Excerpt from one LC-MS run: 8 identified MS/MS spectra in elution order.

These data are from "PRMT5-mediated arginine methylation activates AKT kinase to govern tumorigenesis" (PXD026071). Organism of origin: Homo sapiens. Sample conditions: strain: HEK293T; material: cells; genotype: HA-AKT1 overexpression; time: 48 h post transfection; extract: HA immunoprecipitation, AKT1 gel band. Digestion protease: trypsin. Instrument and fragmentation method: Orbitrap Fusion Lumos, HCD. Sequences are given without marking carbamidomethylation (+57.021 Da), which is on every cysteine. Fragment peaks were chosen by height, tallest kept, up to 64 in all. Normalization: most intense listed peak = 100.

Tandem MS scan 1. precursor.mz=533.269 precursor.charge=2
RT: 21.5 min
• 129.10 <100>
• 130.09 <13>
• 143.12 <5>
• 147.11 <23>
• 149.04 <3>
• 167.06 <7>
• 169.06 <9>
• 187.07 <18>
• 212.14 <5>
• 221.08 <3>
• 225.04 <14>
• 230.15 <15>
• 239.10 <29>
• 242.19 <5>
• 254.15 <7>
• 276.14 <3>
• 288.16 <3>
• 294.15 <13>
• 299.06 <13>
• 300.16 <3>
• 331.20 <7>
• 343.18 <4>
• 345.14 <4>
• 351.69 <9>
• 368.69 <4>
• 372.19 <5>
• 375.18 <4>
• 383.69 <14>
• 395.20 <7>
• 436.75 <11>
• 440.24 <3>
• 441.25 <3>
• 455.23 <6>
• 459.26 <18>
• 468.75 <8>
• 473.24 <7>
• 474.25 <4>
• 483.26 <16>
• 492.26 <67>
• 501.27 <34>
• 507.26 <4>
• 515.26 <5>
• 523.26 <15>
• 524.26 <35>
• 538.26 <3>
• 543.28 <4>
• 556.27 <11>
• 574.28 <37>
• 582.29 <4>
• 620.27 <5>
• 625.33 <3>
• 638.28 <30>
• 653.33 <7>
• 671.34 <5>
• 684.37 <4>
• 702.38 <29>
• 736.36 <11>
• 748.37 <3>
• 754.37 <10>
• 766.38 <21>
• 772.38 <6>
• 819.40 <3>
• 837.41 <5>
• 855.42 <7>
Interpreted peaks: 147.11 (y1), 294.15 (y2), 395.20 (y3), 523.26 (y5), 638.28 (y6), 766.38 (y7), 383.69 (y7(2+)), 440.24 (y8(2+)), 468.75 (y9(2+)), 187.07 (b2), 300.16 (b3), 543.28 (b5), 671.34 (b7), 772.38 (b8), 129.10 (y1-H2O), 130.09 (y1-NH3), 230.15 (y2-CH4SO), 276.14 (y2-H2O), 331.20 (y3-CH4SO), 459.26 (y5-CH4SO), 574.28 (y6-CH4SO), 620.27 (y6-H2O), 702.38 (y7-CH4SO), 748.37 (y7-H2O), 351.69 (y7-CH4SO(2+)), 375.18 (y7-NH3(2+)), 436.75 (y9-CH4SO(2+)), 169.06 (b2-H2O), 582.29 (b6-H2O), 653.33 (b7-H2O), 754.37 (b8-H2O), 855.42 (b9-CH4SO), 501.27 (precursor-CH4SO(2+)), 524.26 (precursor-H2O(2+)), 345.14 (internal-DGAT), 372.19 (internal-KDGA)
Possible identities:
- EGIKDGATM(+15.99)K (very strong)
PTMs: oxidation on M9 | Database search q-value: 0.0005

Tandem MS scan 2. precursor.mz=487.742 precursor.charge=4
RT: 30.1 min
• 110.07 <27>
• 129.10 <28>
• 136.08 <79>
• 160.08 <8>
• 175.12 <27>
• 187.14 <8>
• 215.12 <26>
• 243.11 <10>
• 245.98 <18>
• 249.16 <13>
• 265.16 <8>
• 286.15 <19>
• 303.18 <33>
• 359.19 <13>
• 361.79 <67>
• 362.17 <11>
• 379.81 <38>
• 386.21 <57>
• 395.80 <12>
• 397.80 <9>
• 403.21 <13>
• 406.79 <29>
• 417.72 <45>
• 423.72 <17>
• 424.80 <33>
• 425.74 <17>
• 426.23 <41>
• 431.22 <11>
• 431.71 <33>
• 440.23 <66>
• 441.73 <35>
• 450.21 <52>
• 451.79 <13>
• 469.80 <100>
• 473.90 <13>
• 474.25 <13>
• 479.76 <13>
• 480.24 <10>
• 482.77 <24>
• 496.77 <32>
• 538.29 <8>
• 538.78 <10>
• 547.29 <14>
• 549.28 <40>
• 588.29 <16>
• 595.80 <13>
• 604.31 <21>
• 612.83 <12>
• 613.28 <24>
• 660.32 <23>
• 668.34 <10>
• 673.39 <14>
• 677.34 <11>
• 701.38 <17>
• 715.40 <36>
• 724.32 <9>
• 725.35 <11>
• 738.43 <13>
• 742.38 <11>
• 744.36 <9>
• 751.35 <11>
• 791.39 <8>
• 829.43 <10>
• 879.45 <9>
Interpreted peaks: 175.12 (y1), 303.18 (y2), 450.21 (y3), 613.28 (y4), 742.38 (b6), 879.45 (b7), 440.23 (b7(2+)), 496.77 (b8(2+)), 547.29 (b9(2+)), 604.31 (b10(2+)), 403.21 (b10(3+)), 668.34 (b11(2+)), 286.15 (y2-NH3), 386.21 (y3-CH4SO), 549.28 (y4-CH4SO), 677.34 (y5-CH4SO), 724.32 (y5-NH3), 791.39 (y6-CH4SO), 725.35 (b6-NH3), 431.22 (b7-H2O(2+)), 431.71 (b7-NH3(2+)), 538.29 (b9-H2O(2+)), 538.78 (b9-NH3(2+)), 595.80 (b10-NH3(2+)), 359.19 (a3), 110.07 (imm H), 136.08 (imm Y)
Possible identities:
- KEERQAHLTNQYM(+15.99)QR (very strong)
PTMs: oxidation on M13 | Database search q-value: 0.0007

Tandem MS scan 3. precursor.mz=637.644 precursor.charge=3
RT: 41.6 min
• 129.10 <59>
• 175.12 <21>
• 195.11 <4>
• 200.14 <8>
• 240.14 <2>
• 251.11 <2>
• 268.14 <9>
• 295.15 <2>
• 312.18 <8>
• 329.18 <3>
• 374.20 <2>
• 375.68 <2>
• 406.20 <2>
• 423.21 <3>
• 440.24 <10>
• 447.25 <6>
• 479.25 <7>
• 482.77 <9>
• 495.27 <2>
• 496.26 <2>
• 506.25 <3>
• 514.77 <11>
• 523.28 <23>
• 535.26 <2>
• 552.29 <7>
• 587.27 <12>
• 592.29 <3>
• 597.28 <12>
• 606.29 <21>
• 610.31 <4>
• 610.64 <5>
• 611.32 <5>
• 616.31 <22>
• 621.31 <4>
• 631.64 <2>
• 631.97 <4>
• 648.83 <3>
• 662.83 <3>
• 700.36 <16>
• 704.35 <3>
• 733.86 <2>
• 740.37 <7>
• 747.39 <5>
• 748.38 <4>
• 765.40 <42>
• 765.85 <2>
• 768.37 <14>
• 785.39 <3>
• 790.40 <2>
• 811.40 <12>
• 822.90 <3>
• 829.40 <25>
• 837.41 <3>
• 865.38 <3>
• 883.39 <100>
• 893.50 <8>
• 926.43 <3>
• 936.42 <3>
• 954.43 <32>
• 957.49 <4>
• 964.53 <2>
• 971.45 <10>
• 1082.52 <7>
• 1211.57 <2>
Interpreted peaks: 175.12 (y1), 312.18 (y2), 440.24 (y3), 587.27 (y4), 700.36 (y5), 829.40 (y6), 957.49 (y7), 479.25 (y7(2+)), 514.77 (y8(2+)), 765.85 (y14(2+)), 268.14 (b2), 495.27 (b5), 552.29 (b6), 768.37 (b8), 883.39 (b9), 954.43 (b10), 1082.52 (b11), 1211.57 (b12), 606.29 (b12(2+)), 662.83 (b13(2+)), 295.15 (y2-NH3), 423.21 (y3-NH3), 523.28 (y4-CH4SO), 765.40 (y6-CH4SO), 406.20 (y6-H2O(2+)), 893.50 (y7-CH4SO), 447.25 (y7-CH4SO(2+)), 964.53 (y8-CH4SO), 482.77 (y8-CH4SO(2+)), 506.25 (y8-NH3(2+)), 733.86 (y14-CH4SO(2+)), 251.11 (b2-NH3), 535.26 (b6-NH3), 621.31 (b7-H2O), 375.68 (b8-H2O(2+)), 865.38 (b9-H2O), 936.42 (b10-H2O), 597.28 (b12-H2O(2+)), 740.37 (a8), 926.43 (a10), 616.31 (precursor-CH4SO(3+)), 631.64 (precursor-H2O(3+)), 631.97 (precursor-NH3(3+)), 200.14 (internal-AK), 329.18 (internal-AKE)
Possible identities:
- (-17.03)-QRLGGGSEDAKEIM(+15.99)QHR (very strong)
PTMs: cyclisation to pyroglutamate on the N-terminus and oxidation on M14 | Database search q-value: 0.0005

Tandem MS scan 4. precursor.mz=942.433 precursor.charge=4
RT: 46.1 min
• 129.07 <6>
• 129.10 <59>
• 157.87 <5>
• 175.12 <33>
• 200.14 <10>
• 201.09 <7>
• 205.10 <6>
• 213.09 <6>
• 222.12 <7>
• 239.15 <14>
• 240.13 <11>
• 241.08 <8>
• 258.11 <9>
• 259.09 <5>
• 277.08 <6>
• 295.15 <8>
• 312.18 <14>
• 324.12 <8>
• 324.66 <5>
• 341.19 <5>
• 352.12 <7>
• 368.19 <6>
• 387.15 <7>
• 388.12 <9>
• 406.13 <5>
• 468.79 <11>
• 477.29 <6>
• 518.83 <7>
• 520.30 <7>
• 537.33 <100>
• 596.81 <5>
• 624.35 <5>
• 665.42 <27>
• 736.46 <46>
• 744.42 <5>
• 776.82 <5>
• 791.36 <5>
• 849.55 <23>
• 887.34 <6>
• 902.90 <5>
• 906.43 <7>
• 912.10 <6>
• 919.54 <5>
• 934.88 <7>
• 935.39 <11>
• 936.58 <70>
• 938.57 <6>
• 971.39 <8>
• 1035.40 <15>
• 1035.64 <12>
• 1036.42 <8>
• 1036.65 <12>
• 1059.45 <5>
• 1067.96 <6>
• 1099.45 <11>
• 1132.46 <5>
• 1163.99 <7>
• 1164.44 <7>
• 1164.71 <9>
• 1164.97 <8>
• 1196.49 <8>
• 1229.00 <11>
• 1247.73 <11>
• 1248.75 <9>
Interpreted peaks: 175.12 (y1), 312.18 (y2), 537.33 (y4), 665.42 (y5), 736.46 (y6), 849.55 (y7), 936.58 (y8), 468.79 (y8(2+)), 1035.64 (y9), 1035.40 (b8), 934.88 (b16(2+)), 1099.45 (b20(2+)), 295.15 (y2-NH3), 520.30 (y4-NH3), 919.54 (y8-NH3), 1247.73 (y11-CH4SO), 239.15 (b2-H2O), 240.13 (b2-NH3), 368.19 (b3-H2O), 971.39 (b8-CH4SO), 1164.44 (b9-H2O), 776.82 (b13-NH3(2+)), 129.07 (internal-GA), 200.14 (internal-AK), 201.09 (internal-AE), 241.08 (internal-EE-H2O), 258.11 (internal-QE), 259.09 (internal-EE), 277.08 (internal-EM(+15.99)), 387.15 (internal-QEE), 388.12 (internal-EEM(+15.99)-H2O), 406.13 (internal-EEM(+15.99)), 935.39 (b16(2+) isotope), 1036.65 (y9 isotope)
Possible identities:
- KQEEEEM(+15.99)DFRSGSPSDNSGAEEM(+15.99)EVSLAKPKHR (strong)
PTMs: oxidation on M7 and oxidation on M23 | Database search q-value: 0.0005

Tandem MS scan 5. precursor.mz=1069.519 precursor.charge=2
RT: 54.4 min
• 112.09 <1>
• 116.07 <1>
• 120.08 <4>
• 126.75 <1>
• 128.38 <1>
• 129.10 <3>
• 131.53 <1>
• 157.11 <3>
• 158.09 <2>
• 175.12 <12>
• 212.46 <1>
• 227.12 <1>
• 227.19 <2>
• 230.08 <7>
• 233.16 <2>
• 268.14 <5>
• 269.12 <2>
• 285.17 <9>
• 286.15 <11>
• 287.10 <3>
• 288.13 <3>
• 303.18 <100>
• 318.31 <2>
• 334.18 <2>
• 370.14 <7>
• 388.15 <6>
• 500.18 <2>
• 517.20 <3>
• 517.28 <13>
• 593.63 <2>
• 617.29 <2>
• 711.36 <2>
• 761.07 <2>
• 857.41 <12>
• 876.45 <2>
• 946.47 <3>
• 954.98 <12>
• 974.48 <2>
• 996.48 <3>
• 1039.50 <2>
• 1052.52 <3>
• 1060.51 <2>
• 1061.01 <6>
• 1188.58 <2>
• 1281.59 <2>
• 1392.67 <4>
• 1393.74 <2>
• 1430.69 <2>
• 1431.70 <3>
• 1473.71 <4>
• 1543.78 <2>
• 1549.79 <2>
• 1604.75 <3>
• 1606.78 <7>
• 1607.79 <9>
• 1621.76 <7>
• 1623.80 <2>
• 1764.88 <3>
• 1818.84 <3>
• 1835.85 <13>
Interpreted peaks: 175.12 (y1), 303.18 (y2), 517.28 (y4), 857.41 (y7), 954.98 (y16(2+)), 230.08 (b2), 287.10 (b3), 388.15 (b4), 996.48 (b9), 1621.76 (b14), 1835.85 (b16), 157.11 (y1-H2O), 158.09 (y1-NH3), 285.17 (y2-H2O), 286.15 (y2-NH3), 1473.71 (y12-NH3), 946.47 (y16-NH3(2+)), 370.14 (b4-H2O), 517.20 (b5-H2O), 1604.75 (b14-NH3), 1818.84 (b16-NH3), 1060.51 (precursor-H2O(2+)), 1061.01 (precursor-NH3(2+)), 112.09 (imm R-NH3), 120.08 (imm F)
Possible identities:
- NDGTFIGYKERPQDVDQR (strong)
PTMs: none | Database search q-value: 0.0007

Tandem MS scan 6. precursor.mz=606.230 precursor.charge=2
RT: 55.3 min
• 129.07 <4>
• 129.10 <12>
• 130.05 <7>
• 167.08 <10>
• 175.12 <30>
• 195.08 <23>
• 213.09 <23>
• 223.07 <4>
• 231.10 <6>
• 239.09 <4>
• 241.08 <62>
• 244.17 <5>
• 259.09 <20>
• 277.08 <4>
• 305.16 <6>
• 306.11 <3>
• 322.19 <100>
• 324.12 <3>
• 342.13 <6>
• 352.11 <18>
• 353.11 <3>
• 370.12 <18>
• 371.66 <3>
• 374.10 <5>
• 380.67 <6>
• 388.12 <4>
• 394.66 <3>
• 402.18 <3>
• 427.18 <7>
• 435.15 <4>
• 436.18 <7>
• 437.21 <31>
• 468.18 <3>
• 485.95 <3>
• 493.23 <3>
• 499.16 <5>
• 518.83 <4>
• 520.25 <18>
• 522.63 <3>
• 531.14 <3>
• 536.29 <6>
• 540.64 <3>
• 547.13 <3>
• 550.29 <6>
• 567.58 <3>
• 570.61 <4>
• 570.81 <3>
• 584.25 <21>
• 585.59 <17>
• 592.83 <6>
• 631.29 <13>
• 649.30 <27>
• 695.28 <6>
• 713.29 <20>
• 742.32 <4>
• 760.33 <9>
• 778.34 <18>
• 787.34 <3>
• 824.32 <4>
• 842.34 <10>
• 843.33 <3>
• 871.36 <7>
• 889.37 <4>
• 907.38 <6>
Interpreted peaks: 175.12 (y1), 322.19 (y2), 437.21 (y3), 584.25 (y4), 713.29 (y5), 842.34 (y6), 241.08 (b2), 370.12 (b3), 499.16 (b4), 305.16 (y2-NH3), 520.25 (y4-CH4SO), 649.30 (y5-CH4SO), 695.28 (y5-H2O), 778.34 (y6-CH4SO), 824.32 (y6-H2O), 907.38 (y7-CH4SO), 223.07 (b2-H2O), 352.11 (b3-H2O), 213.09 (a2), 342.13 (a3), 231.10 (internal-EE-CO), 259.09 (internal-EE), 277.08 (internal-EM(+15.99))
Possible identities:
- (-17.03)-QEEEEM(+15.99)DFR (very strong)
PTMs: cyclisation to pyroglutamate on the N-terminus and oxidation on M6 | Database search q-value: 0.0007

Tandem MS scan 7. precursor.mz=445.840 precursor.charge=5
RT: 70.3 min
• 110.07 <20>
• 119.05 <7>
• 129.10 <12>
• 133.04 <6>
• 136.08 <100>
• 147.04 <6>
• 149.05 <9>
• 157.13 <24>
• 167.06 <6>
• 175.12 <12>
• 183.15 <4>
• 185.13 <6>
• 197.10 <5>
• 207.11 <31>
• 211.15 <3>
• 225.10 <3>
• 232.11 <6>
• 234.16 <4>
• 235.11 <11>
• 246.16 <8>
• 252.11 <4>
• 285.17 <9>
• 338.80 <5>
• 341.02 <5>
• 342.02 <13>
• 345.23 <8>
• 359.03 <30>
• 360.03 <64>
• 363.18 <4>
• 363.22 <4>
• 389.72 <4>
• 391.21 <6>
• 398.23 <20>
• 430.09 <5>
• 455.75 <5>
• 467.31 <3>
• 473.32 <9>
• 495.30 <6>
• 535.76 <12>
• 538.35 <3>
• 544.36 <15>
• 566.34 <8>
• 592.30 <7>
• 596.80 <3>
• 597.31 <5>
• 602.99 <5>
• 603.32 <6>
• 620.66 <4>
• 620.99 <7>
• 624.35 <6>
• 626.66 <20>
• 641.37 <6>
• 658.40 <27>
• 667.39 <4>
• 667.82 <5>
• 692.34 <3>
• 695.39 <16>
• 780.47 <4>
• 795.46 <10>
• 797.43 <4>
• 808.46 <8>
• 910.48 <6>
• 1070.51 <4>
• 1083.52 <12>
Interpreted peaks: 175.12 (y1), 246.16 (y2), 345.23 (y3), 473.32 (y4), 544.36 (y5), 658.40 (y6), 795.46 (y7), 398.23 (y7(2+)), 910.48 (y8), 455.75 (y8(2+)), 1070.51 (y9), 535.76 (y9(2+)), 592.30 (y10(2+)), 692.34 (y12(2+)), 602.99 (y16(3+)), 626.66 (y17(3+)), 235.11 (b2), 641.37 (y6-NH3), 389.72 (y7-NH3(2+)), 207.11 (a2), 157.13 (internal-AL-CO), 183.15 (internal-PL-CO), 185.13 (internal-AL), 211.15 (internal-PL), 252.11 (internal-HN), 285.17 (internal-AGR), 110.07 (imm H), 133.04 (imm C(cam)), 136.08 (imm Y), 603.32 (y16(3+) isotope)
Possible identities:
- YALAGRPLAELCDHNAKVAR (very strong)
PTMs: only the fixed ones | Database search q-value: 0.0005

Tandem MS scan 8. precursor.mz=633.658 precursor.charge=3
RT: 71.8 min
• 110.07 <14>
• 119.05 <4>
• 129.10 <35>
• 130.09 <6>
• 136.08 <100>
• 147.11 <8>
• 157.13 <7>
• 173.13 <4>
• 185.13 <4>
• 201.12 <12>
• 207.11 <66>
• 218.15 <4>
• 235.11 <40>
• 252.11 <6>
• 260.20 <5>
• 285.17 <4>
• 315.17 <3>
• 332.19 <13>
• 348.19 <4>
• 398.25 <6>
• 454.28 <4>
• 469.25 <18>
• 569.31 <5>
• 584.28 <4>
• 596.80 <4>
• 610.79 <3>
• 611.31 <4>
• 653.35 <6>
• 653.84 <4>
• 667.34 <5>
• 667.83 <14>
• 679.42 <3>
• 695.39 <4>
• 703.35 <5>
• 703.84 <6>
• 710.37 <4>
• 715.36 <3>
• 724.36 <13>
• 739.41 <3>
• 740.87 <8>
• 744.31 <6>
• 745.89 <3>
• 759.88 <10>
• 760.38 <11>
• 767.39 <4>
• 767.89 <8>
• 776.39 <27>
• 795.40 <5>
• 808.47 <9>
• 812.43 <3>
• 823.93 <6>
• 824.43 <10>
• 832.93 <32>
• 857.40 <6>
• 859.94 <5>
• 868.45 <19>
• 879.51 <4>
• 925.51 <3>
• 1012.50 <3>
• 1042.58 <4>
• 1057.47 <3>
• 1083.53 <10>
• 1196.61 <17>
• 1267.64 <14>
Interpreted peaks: 147.11 (y1), 218.15 (y2), 332.19 (y3), 469.25 (y4), 584.28 (y5), 744.31 (y6), 857.40 (y7), 1057.47 (y9), 740.87 (y13(2+)), 776.39 (y14(2+)), 832.93 (y15(2+)), 868.45 (y16(2+)), 235.11 (b2), 348.19 (b3), 1042.58 (b10), 129.10 (y1-H2O), 130.09 (y1-NH3), 201.12 (y2-NH3), 315.17 (y3-NH3), 703.35 (y12-H2O(2+)), 703.84 (y12-NH3(2+)), 767.39 (y14-H2O(2+)), 767.89 (y14-NH3(2+)), 823.93 (y15-H2O(2+)), 824.43 (y15-NH3(2+)), 859.94 (y16-NH3(2+)), 207.11 (a2), 157.13 (internal-AL-CO), 185.13 (internal-AL), 252.11 (internal-HN), 285.17 (internal-AGR), 398.25 (internal-LAGR), 110.07 (imm H), 136.08 (imm Y)
Possible identities:
- YALAGRPLAELCDHNAK (very strong)
PTMs: only the fixed ones | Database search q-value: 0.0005